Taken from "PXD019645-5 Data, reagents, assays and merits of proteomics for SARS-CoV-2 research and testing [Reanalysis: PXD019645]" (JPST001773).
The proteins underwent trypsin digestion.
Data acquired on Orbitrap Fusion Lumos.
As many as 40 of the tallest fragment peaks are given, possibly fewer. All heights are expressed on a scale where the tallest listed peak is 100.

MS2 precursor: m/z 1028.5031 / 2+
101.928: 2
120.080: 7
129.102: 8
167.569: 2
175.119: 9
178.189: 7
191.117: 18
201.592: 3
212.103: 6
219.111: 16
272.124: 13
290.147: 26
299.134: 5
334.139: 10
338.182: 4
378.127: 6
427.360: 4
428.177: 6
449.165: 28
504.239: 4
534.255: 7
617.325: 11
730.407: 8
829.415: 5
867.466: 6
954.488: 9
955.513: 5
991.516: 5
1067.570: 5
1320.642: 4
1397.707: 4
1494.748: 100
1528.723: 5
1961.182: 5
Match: AFDDIPNSELSHLIVDDR
ID confidence: 99%
PTMs: none | Elemental formula: C89H138N24O32 | Calculated mass: 2054.9909 Da | Error: +0.4 ppm | Share of listed intensity explained: 80% | Bond coverage: 13 of 17 | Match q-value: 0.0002 | Neutral mass: 2054.992 Da
Ion assignments:
101.928: 2 [?]
120.080: 7 [immonium F]
129.102: 8 [?]
167.569: 2 [?]
175.119: 9 [y1]
178.189: 7 [?]
191.117: 18 [a2]
201.592: 3 [?]
212.103: 6 [internal PN]
219.111: 16 [b2]
272.124: 13 [?]
290.147: 26 [y2]
299.134: 5 [internal PNS]
334.139: 10 [b3]
338.182: 4 [internal LSH]
378.127: 6 [internal FDD]
427.360: 4 [?]
428.177: 6 [internal PNSE]
449.165: 28 [b4]
504.239: 4 [y4]
534.255: 7 [?]
617.325: 11 [y5]
730.407: 8 [y6]
829.415: 5 [?]
867.466: 6 [y7]
954.488: 9 [y8]
955.513: 5 [?]
991.516: 5 [?]
1067.570: 5 [y9]
1320.642: 4 [?]
1397.707: 4 [y12]
1494.748: 100 [y13]
1528.723: 5 [?]
1961.182: 5 [?]